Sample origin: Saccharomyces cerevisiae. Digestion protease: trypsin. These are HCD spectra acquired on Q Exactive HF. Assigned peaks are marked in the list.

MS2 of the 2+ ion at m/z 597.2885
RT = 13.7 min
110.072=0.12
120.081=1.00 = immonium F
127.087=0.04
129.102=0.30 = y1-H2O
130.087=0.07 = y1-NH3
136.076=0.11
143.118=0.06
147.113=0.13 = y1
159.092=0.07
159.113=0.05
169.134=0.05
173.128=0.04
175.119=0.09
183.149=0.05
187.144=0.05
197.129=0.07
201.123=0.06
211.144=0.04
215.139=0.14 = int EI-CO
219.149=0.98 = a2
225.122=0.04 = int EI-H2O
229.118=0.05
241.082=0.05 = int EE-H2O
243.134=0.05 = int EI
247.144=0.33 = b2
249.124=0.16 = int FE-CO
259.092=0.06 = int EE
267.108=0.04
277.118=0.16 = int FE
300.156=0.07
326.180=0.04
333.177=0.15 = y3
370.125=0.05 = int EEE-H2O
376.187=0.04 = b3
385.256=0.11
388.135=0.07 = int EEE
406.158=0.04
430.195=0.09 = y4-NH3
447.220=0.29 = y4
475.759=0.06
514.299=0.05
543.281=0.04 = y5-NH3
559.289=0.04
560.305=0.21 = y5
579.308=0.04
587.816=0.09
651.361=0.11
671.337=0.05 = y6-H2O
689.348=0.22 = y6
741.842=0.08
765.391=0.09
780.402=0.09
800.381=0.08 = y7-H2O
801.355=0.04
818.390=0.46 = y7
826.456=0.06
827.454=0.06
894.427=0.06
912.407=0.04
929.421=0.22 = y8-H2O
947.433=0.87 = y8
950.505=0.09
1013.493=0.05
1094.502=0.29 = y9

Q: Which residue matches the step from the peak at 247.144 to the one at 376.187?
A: For a gap of 129.043, the match is glutamate (E), with residue mass 129.043.

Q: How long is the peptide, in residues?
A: The peptide is 10 residues long.

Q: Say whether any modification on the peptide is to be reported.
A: No, none to report.

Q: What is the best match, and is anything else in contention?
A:
1. VFEEEINGEK 99%

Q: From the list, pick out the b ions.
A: b2 and b3.

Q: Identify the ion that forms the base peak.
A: What appears at m/z 120.081 is immonium F, namely the immonium ion of phenylalanine.